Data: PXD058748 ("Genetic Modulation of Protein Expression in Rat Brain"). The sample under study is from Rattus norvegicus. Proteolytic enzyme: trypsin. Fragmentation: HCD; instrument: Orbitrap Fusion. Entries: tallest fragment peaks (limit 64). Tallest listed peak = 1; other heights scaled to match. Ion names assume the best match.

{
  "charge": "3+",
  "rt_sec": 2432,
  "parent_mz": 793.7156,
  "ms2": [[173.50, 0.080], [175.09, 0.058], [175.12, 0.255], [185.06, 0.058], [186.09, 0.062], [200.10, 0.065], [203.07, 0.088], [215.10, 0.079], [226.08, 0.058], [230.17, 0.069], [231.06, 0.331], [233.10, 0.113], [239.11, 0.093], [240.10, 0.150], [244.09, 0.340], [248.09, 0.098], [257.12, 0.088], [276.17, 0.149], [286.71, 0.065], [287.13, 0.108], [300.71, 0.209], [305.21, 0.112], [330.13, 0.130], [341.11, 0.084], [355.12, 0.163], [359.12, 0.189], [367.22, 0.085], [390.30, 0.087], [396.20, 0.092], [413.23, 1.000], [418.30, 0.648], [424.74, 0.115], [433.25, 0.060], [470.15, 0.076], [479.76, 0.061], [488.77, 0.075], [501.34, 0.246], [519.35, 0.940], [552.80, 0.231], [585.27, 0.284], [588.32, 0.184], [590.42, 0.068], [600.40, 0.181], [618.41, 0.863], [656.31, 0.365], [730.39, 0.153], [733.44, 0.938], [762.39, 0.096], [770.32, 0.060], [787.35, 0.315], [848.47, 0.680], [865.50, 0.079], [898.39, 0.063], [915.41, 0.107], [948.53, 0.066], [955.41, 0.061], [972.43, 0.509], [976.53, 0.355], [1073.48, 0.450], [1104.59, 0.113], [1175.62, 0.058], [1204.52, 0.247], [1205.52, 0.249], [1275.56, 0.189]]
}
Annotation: 175.12 is y1 | 276.17 is y2 | 413.23 is y3 | 585.27 is y5 | 656.31 is y6 | 787.35 is y7 | 915.41 is y8 | 972.43 is y9 | 1073.48 is y10 | 1204.52 is y11 | 1275.56 is y12 | 418.30 is b1 | 519.35 is b2 | 618.41 is b3 | 733.44 is b4 | 848.47 is b5 | 976.53 is b6 | 1104.59 is b7 | 1175.62 is b8 | 396.20 is y3-17 | 770.32 is y7-17 | 898.39 is y8-17 | 955.41 is y9-17 | 501.34 is b2-18 | 600.40 is b3-18 | 390.30 is a1 | 590.42 is a3 | 948.53 is a6 | 186.09 is int(GQ) | 200.10 is int(QA) | 203.07 is int(DD-28) | 215.10 is int(VD) | 231.06 is int(DD) | 233.10 is int(MT) | 239.11 is int(HT) | 244.09 is int(DQ) | 257.12 is int(QQ) | 287.13 is int(TGQ) | 330.13 is int(VDD) | 359.12 is int(DDQ) | 305.21 is cleaved tag | 1205.52 is y11+i
First choice: [TMTpro]-LTVDDQQAMTGQMAGDHTR (prob. 99%)
Mods: a TMTpro tag on the N-terminus | Elemental formula: C90[13C]7H160N28[15N]2O35S2 | Error: -1.2 ppm | Matched intensity: 83% | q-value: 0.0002